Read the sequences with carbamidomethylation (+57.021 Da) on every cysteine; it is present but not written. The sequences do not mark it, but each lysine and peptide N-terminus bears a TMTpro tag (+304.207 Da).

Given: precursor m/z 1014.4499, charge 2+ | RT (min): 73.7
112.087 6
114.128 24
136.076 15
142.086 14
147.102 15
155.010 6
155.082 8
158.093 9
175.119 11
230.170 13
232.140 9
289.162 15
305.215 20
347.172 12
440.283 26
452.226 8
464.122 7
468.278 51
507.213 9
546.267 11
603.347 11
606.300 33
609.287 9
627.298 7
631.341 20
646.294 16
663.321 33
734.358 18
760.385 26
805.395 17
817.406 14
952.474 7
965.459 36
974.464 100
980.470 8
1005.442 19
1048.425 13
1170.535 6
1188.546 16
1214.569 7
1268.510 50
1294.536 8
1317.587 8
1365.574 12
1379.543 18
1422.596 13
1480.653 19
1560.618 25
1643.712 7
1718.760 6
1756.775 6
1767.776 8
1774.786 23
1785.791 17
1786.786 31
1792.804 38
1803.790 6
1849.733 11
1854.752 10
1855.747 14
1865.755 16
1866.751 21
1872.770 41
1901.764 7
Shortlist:
1) YYEGYY(+79.97)AAGPGYGGR - 99%
Modified residues: phosphorylation on Y6; Calculated mass: 2026.8787 Da; Bonds covered: 13 of 14; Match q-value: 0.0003; Protein match: Lipoma-preferred partner (LPP, Q93052); Protein's organism: Homo sapiens; Residues whose order the peaks leave open: P10-G11
Peak annotations: {"175.119": "y1", "232.140": "y2", "289.162": "y3", "452.226": "y4", "606.300": "y6", "663.321": "y7", "734.358": "y8", "805.395": "y9", "1048.425": "y10", "1268.510": "y12", "1560.618": "y14", "468.278": "b1", "631.341": "b2", "760.385": "b3", "817.406": "b4", "980.470": "b5", "1294.536": "b7", "1365.574": "b8", "1422.596": "b9", "158.093": "y1-NH3", "646.294": "y7-NH3", "1379.543": "y13-H2O", "440.283": "a1", "603.347": "a2", "952.474": "a5", "965.459": "precursor-H3PO4++", "1005.442": "precursor-H2O++", "155.082": "internal-GP", "464.122": "internal-GYY(+79.97)", "112.087": "imm R-NH3", "136.076": "imm Y", "305.215": "intact tag"}

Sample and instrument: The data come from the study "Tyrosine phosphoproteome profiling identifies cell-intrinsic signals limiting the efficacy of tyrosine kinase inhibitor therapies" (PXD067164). The sample material stems from Homo sapiens. The sample: material: cultured cancer cells; medium: RPMI-1640 with 10% FBS; extract: phosphotyrosine peptide immunoprecipitation then Fe-NTA enrichment. Proteins were digested with trypsin. Mass spectrometer: Orbitrap Exploris 480. Fragmentation method: HCD.